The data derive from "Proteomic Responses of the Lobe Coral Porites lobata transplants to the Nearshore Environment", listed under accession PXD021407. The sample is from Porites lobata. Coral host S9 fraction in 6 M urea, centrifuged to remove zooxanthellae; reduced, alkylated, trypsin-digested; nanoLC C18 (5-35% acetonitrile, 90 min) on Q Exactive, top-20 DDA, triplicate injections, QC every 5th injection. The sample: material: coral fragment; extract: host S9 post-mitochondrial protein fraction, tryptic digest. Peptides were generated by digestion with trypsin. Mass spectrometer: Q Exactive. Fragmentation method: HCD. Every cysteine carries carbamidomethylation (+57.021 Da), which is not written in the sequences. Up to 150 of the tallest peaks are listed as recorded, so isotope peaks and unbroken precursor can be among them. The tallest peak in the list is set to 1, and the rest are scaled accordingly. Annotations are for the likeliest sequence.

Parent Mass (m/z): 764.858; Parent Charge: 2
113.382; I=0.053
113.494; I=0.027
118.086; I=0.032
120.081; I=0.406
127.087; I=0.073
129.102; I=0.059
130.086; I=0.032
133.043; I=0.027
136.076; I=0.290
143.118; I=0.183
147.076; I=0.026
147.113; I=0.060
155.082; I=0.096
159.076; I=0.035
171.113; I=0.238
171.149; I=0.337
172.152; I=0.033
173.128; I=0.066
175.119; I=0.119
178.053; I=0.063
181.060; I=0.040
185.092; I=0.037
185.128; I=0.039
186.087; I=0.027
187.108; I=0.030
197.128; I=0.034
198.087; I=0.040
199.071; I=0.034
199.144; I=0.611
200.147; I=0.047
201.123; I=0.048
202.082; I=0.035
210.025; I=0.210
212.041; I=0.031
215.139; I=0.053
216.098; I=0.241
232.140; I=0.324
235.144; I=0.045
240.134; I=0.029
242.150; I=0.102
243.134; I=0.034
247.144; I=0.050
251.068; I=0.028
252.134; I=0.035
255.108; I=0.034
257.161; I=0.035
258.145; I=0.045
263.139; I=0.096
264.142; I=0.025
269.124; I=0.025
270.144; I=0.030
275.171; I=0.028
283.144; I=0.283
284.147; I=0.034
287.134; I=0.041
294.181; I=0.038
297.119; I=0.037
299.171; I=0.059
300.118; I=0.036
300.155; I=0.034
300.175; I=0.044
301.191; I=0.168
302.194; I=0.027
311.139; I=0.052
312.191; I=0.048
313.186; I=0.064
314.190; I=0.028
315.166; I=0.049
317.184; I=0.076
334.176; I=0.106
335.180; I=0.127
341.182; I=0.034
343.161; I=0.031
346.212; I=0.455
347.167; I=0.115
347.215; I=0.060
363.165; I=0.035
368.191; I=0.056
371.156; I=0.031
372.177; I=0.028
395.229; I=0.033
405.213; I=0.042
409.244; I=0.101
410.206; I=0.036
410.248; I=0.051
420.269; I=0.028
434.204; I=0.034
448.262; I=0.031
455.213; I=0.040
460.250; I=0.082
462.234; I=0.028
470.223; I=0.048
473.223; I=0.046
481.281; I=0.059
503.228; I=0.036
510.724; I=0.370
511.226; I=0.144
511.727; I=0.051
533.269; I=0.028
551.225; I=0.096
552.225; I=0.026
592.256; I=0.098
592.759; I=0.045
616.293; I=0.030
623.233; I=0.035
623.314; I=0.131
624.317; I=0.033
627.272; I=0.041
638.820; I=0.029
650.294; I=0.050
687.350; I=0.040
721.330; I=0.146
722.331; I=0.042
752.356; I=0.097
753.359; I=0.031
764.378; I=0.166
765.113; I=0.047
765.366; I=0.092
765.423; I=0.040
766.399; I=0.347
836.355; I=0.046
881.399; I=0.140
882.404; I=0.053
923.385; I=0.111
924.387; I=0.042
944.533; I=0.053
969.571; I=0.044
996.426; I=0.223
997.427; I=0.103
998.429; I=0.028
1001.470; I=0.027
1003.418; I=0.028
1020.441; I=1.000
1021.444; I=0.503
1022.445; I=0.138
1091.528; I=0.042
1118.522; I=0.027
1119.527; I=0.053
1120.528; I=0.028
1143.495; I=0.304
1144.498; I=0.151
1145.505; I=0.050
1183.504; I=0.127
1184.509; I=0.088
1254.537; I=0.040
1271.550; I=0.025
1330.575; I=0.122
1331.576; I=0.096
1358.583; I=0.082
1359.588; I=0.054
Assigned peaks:
120.081	imm(F)
232.140	y2
1143.495	y9
136.076	imm(Y)
171.113	b2
996.426	y8
143.118	a2
1144.498	y9 13C
881.399	y7
623.314	y5
175.119	y1
347.167	y3
997.427	y8 13C
752.356	y6
1358.583	y11
460.250	y4
368.191	b4-H2O
1359.588	y11 13C
882.404	y7 13C
1145.505	y9 13C2
258.145	b3
287.134	ASQ internal
627.272	y10-H2O^2
1254.537	y10-NH3
363.165	SQF internal
434.204	ASQF internal
624.317	y5 13C
753.359	y6 13C
240.134	b3-H2O
533.269	b5
998.429	y8 13C2
1271.550	y10
269.124	ASQ-H2O internal
Match: VASQFDEEYLDGR
Chance of being right: 90%
Molecular formula: C66H97N17O25; Calculated monoisotopic mass: 1527.6842 Da; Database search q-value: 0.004; Protein match: Uncharacterized protein (PLOB_00006025, A0ABN8QGR9); Residues: 131-143; Observed mass: 1527.701 Da; Order taken from the database: V1-A2